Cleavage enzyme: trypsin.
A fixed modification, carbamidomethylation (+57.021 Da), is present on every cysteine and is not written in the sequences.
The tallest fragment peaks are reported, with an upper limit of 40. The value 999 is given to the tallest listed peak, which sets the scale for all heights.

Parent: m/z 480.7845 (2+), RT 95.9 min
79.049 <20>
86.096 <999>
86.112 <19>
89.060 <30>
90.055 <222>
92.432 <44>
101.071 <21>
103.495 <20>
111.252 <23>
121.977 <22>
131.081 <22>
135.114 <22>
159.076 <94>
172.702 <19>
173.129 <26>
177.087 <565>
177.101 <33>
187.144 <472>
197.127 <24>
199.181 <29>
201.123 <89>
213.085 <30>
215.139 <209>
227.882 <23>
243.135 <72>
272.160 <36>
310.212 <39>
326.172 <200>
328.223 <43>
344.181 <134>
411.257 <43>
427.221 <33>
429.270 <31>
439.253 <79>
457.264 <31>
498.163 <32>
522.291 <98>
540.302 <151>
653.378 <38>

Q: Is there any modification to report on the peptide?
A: Nope.

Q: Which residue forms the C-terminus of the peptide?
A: Alanine, symbol A.

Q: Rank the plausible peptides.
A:
  TIIETILSA (prob. 99%)

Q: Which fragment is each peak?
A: imm L/I 86.096, y2 177.087, a2 187.144, y1 90.055, b2 215.139, internal IET-H2O 326.172, b5-H2O 540.302, internal IET 344.181, y2-H2O 159.076, internal LS 201.123, b4-H2O 439.253, internal IE 243.135, b3 328.223, b3-H2O 310.212, y3-H2O 272.160, b4 457.264, a4 429.270, internal LS-CO 173.129, b2-H2O 197.127

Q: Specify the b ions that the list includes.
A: b2, b3 and b4.

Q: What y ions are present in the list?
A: y1 and y2.

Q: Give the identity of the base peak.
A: It is imm L/I at m/z 86.096: the immonium ion of leucine or isoleucine.